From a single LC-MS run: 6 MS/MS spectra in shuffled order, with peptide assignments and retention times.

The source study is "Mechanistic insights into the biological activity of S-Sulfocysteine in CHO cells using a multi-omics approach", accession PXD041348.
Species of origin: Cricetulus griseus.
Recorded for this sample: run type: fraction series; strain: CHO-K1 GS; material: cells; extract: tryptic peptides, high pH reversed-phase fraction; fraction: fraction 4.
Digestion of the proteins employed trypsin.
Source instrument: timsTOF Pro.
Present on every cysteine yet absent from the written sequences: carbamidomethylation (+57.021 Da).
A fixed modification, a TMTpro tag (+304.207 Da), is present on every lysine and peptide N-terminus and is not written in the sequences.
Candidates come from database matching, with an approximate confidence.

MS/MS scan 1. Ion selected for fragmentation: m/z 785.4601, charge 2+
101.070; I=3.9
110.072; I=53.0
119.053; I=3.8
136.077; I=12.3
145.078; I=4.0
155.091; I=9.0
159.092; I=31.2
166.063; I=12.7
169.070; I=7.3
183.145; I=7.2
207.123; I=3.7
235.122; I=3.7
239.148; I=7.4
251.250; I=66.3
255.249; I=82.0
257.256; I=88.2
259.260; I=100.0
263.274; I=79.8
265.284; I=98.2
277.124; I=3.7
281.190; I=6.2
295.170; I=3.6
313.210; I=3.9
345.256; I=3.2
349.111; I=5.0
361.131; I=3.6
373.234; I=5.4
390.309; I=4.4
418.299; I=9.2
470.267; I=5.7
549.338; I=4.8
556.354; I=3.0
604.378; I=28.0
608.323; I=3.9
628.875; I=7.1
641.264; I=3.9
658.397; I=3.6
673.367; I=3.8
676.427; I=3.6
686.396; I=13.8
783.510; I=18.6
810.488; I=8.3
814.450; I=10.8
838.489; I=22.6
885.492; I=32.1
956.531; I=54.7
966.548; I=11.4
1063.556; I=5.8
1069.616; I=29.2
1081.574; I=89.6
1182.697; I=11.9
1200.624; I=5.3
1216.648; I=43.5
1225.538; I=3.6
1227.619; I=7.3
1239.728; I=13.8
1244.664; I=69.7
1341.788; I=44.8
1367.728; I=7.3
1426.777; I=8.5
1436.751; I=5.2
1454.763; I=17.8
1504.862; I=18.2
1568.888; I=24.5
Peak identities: 101.070: imm(Q), 110.072: imm(H), 418.299: b1, 549.338: b2, 658.397: a3, 686.396: b3, 814.450: b4, 885.492: b5, 956.531: b6, 1069.616: b7, 1182.697: b8, 1239.728: b9
Possible sequences:
#1 LMHQAALLGQAL 99%
Recorded at 132.2 min

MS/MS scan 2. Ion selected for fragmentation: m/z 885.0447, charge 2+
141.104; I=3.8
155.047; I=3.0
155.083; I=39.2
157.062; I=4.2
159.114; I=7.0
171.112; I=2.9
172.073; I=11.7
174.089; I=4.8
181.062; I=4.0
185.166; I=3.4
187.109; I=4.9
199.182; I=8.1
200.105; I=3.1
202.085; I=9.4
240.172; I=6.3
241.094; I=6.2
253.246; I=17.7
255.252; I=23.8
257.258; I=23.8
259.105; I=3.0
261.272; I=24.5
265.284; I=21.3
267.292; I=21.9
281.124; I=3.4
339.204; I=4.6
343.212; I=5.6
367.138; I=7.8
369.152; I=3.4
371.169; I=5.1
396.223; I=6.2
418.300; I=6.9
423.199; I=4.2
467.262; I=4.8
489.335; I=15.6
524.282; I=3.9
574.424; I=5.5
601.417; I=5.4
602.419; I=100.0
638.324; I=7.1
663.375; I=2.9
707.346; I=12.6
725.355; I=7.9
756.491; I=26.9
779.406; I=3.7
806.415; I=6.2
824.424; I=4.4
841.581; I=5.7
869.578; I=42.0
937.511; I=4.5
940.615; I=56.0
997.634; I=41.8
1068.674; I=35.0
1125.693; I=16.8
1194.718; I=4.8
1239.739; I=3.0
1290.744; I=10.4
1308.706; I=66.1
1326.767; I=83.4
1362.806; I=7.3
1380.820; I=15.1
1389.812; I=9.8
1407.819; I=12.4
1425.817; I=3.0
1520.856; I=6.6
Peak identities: 155.083: internal PG, 159.114: internal SV-CO, 171.112: internal GL, 172.073: internal GN, 187.109: internal SV, 241.094: internal GNS-H2O, 259.105: internal GNS, 339.204: internal AIPG, 396.223: internal PGLAG, 418.300: b1, 467.262: internal PGLAGA, 489.335: b2, 574.424: a3, 602.419: b3, 756.491: b5, 841.581: a6, 869.578: b6, 940.615: b7, 997.634: b8, 1068.674: b9, 1125.693: b10, 1239.739: b11, 1326.767: b12, 1407.819: b13-H2O
Possible sequences:
#1 IAIPGLAGAGNSVLLV 99%
Recorded at 172.9 min

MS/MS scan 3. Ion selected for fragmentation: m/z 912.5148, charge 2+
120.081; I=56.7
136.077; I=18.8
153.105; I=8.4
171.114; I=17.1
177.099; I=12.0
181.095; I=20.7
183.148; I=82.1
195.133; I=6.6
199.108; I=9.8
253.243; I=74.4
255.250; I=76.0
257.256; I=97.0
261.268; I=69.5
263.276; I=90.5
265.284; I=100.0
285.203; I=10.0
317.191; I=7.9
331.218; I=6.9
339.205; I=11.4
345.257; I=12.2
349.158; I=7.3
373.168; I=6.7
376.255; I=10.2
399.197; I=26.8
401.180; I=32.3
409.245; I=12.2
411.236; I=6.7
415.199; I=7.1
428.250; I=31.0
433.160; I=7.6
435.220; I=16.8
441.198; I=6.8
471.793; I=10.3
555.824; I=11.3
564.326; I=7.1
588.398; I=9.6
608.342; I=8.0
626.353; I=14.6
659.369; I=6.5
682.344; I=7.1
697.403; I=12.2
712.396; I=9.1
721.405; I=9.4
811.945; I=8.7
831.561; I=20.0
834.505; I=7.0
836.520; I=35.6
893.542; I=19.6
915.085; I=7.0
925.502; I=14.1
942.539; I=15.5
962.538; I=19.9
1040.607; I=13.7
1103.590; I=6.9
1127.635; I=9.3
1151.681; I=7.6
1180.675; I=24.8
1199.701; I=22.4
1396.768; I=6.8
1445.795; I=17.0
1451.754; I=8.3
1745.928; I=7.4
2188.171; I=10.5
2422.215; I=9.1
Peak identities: 120.081: imm(F), 376.255: b1, 428.250: y4, 608.342: y6-H2O, 626.353: y6, 836.520: b5, 893.542: b6, 1040.607: b7, 1127.635: b8, 1180.675: b9-H2O, 1396.768: b11
Possible sequences:
#1 ALSFLGFSAPTPIQA 99%
Recorded at 172.0 min

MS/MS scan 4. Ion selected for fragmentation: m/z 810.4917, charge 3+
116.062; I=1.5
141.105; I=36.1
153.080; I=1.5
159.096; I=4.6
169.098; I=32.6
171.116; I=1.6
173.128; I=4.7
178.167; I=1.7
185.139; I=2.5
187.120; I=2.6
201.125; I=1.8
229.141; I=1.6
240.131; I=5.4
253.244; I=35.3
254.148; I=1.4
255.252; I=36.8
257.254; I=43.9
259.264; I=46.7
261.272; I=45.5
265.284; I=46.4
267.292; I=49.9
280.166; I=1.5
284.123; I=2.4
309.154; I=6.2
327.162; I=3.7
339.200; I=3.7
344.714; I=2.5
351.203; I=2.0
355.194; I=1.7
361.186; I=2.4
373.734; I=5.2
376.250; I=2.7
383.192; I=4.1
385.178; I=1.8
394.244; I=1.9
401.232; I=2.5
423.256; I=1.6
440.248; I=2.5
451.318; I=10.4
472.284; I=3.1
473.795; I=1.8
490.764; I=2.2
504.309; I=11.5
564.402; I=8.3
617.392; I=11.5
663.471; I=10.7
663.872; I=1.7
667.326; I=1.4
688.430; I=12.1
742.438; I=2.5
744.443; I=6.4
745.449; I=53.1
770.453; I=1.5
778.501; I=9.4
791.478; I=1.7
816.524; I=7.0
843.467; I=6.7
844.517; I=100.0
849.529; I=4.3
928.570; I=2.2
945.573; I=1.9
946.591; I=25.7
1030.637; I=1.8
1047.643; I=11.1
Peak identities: 240.131: internal PAA, 254.148: internal GVP, 284.123: internal PAD, 339.200: internal VPAA, 376.250: b1, 383.192: internal PADV, 440.248: internal PAASL, 451.318: y1, 473.795: y6 2+, 504.309: b3, 564.402: y2, 617.392: b4, 663.471: y3, 688.430: b5, 745.449: b6, 778.501: y4, 816.524: a7, 844.517: b7, 849.529: y5, 928.570: y6-H2O, 946.591: y6, 1047.643: y7
Possible sequences:
#1 AGAIAGVPAASLVTPADVIK 99%
Recorded at 147.9 min

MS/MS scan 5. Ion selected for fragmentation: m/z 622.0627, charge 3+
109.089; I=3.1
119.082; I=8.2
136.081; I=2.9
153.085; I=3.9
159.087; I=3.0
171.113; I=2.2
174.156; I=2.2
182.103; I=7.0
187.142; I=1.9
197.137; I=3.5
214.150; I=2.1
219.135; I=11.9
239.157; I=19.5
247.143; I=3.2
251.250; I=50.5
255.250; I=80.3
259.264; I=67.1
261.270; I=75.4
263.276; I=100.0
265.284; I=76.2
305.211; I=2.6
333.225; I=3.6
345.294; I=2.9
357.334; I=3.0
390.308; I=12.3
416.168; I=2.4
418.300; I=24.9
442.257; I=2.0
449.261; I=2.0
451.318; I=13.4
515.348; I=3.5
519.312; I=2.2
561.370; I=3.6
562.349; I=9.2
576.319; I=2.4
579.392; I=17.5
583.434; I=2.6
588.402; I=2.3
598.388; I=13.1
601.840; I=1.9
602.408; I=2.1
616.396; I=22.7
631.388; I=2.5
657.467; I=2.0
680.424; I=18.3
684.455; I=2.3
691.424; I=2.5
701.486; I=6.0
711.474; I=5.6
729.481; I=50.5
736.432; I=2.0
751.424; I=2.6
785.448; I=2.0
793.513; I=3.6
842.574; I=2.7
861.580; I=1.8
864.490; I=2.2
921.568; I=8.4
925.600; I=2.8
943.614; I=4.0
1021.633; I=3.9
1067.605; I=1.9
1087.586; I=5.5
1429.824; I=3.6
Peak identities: 390.308: a1, 418.300: b1, 451.318: y1, 515.348: b2, 561.370: y2-H2O, 562.349: y2-NH3, 588.402: a3, 598.388: b3-H2O, 616.396: b3, 680.424: y3, 701.486: a4, 711.474: b4-H2O, 729.481: b4, 793.513: y4, 842.574: b5, 921.568: y5, 925.600: b6-H2O, 943.614: b6
Possible sequences:
#1 IPTLITQLTQK 99%
Recorded at 155.4 min

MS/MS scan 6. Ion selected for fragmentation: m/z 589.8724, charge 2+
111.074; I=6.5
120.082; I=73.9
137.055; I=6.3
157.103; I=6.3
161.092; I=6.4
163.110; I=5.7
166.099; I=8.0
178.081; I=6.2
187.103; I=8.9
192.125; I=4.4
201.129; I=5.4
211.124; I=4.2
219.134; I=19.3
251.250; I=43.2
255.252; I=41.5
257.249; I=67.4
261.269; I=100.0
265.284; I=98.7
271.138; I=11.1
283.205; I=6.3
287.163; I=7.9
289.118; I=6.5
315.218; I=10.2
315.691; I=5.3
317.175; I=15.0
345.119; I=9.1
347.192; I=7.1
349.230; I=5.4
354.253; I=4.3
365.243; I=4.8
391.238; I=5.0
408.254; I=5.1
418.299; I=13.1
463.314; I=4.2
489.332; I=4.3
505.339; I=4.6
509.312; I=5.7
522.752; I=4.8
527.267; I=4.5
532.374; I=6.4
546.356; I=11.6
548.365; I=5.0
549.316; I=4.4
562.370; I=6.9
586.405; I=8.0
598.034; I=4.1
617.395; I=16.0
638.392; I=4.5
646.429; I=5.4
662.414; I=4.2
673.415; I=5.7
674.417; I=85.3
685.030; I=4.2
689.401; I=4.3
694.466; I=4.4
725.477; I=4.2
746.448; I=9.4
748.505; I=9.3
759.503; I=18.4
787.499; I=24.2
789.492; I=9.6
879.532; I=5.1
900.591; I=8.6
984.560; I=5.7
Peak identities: 120.082: imm(F), 418.299: b1, 489.332: b2, 505.339: y4, 546.356: b3, 617.395: b4, 674.417: b5, 759.503: a6, 787.499: b6, 900.591: b7
Possible sequences:
#1 IAGAGLLFI 99%
Recorded at 172.6 min